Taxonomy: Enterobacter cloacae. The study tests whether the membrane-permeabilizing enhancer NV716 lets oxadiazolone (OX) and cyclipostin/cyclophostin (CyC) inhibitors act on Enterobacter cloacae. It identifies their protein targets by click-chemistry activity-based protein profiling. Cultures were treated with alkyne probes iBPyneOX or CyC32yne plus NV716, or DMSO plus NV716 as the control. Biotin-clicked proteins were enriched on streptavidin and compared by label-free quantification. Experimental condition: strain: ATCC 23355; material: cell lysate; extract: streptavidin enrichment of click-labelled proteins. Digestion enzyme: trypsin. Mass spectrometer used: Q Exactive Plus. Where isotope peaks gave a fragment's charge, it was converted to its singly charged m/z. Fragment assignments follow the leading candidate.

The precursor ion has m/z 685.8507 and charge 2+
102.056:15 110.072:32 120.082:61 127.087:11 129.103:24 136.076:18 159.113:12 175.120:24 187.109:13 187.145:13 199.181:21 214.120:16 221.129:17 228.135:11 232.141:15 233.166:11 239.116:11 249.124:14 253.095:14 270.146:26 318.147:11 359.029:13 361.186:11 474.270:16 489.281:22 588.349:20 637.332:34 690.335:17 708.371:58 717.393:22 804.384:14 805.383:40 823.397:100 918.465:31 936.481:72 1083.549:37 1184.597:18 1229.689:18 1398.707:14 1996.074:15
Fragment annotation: 175.120 -> y1 +R; 361.186 -> y2 +E(+57.02); 474.270 -> y3 +I; 637.332 -> y4 +Y; 708.371 -> y5 +A; 823.397 -> y6 +D; 936.481 -> y7 +L; 1083.549 -> y8 +F; 1184.597 -> y9 +T; 187.109 -> b2 +VS; 805.383 -> y6-H2O; 918.465 -> y7-H2O; 270.146 -> b3-H2O; 159.113 -> a2; 221.129 -> int. TF-CO; 249.124 -> int. TF; 120.082 -> immonium F; 136.076 -> immonium Y
Sequence: VSTFLDAYIE(+57.02)R
Conf.: leaning
Measured neutral mass: 1369.687 Da